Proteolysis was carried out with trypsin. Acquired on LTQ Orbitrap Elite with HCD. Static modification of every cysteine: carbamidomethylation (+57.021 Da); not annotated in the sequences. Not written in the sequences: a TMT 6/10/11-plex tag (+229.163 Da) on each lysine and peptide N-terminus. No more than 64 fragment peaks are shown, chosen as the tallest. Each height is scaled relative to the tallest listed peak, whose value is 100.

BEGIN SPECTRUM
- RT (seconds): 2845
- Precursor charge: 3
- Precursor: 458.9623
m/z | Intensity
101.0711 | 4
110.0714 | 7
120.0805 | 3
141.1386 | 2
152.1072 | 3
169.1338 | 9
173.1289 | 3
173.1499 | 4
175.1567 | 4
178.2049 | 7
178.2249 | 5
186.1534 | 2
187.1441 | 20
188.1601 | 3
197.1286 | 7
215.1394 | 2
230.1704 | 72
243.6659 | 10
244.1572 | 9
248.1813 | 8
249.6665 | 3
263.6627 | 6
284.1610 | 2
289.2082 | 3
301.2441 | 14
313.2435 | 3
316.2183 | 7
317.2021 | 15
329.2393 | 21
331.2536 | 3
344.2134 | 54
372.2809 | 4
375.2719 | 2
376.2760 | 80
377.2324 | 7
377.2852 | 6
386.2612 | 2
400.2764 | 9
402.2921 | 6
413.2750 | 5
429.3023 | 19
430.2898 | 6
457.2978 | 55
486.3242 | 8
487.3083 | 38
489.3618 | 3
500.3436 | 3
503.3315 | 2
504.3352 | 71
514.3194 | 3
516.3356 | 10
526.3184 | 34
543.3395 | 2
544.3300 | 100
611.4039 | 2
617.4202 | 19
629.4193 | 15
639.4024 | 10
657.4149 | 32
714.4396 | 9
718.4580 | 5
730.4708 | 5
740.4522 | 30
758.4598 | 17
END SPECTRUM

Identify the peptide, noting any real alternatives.
NLSLTLQK [99%]

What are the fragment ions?
101.0711 is immonium Q | 187.1441 is internal LT-CO | 197.1286 is internal LT-H2O | 215.1394 is internal LT | 230.1704 is tag ion | 244.1572 is y2-NH3 2+ | 316.2183 is a1 | 344.2134 is b1 | 376.2760 is y1 | 429.3023 is a2 | 457.2978 is b2 | 486.3242 is y2-H2O | 487.3083 is y2-NH3 | 504.3352 is y2 | 516.3356 is y7 2+ | 526.3184 is b3-H2O | 544.3300 is b3 | 617.4202 is y3 | 629.4193 is a4 | 639.4024 is b4-H2O | 657.4149 is b4 | 730.4708 is a5 | 740.4522 is b5-H2O | 758.4598 is b5

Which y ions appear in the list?
y1, y2, y3 and y7.

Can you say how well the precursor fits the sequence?
Error +0.2 ppm vs. calculated m/z 458.9622.